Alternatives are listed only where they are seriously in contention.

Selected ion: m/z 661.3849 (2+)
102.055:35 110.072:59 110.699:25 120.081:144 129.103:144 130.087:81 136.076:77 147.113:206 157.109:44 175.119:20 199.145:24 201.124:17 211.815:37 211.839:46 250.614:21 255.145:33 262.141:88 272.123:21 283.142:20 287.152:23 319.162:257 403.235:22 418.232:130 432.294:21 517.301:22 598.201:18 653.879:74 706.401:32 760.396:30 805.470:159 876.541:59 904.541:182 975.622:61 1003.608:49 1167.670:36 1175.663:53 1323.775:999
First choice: FRFAALVVVGDK, 99%
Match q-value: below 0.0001
Protein match: Small ribosomal subunit protein uS5 (rpsE, P21467)
Protein positions: 31-42
Taxon: Bacillus subtilis
Neutral mass: 1320.755 Da
Order not fixed by the main ion series: F1-L6
Fragment matches:
mz,ion
120.08,immonium F
129.10,y(1)-18
130.09,y(1)-17
147.11,y(1)
199.15,internal-VV
262.14,y(2)
272.12,internal-VGD
287.15,b(2)-17
319.16,y(3)
403.24,b(7)^2
418.23,y(4)
517.30,y(5)
706.40,b(6)
805.47,b(7)
876.54,a(8)
904.54,b(8)
1003.61,b(9)
1175.66,b(11)

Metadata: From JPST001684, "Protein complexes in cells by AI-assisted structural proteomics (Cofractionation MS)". The material is from Bacillus subtilis subsp. subtilis str. 168. Conditions of this sample: strain: 168. Digestion of the proteins employed trypsin. Spectra were acquired on Q Exactive.